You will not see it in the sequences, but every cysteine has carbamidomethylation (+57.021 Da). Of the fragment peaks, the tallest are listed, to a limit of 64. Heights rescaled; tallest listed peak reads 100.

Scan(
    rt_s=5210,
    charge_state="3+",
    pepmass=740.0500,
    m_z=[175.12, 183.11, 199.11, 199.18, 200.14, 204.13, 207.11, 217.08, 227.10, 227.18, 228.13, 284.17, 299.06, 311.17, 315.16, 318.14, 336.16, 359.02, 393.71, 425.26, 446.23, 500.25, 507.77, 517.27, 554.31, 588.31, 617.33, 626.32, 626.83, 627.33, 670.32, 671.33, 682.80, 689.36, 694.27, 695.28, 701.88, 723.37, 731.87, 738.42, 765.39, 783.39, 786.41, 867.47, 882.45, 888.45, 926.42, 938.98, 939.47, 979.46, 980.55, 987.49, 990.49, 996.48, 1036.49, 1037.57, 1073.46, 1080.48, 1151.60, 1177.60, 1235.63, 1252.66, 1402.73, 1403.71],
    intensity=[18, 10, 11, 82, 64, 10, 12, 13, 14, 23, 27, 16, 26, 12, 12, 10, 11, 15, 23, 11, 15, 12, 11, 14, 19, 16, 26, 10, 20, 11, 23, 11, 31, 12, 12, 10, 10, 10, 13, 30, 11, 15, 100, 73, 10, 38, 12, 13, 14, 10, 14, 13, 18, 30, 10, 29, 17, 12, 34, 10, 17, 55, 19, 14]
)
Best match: LIDTPEFPKEYVPTAANQGK
ID confidence: 99%
Modified residues: none; Calculated mass: 2217.1317 Da; Error: -1.6 ppm; Intensity explained: 46%; Source protein: Oxidoreductase (BATR1942_16265, A0ABM5M227); Location: 115-134; Taxon: Bacillus atrophaeus; Neutral mass: 2217.128 Da; Order not shown by the fragments: P5-F7, P8-K9, E10-V12, N17-Q18, G19-K20
Peak annotations: 204.13 -> y2; 446.23 -> y4; 517.27 -> y5; 588.31 -> y6; 689.36 -> y7; 786.41 -> y8; 393.71 -> y8(2+); 1177.60 -> y11; 1402.73 -> y13; 701.88 -> y13(2+); 888.45 -> y16(2+); 938.98 -> y17(2+); 626.32 -> y17(3+); 996.48 -> y18(2+); 227.18 -> b2; 765.39 -> b13(2+); 315.16 -> y3-NH3; 500.25 -> y5-NH3; 867.47 -> y9-H2O; 987.49 -> y18-H2O(2+); 199.18 -> a2; 199.11 -> int. TP; 217.08 -> int. DT; 227.10 -> int. PE; 617.33 -> int. PKEYV

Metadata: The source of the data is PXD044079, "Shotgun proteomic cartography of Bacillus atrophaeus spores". Source organism: Bacillus atrophaeus ATCC 9372. Sample conditions: strain: ATCC 9372; material: spores; extract: SDS-PAGE single band, trypsin digest. Protease for the digest: trypsin. Mass spectrometer: Q Exactive HF.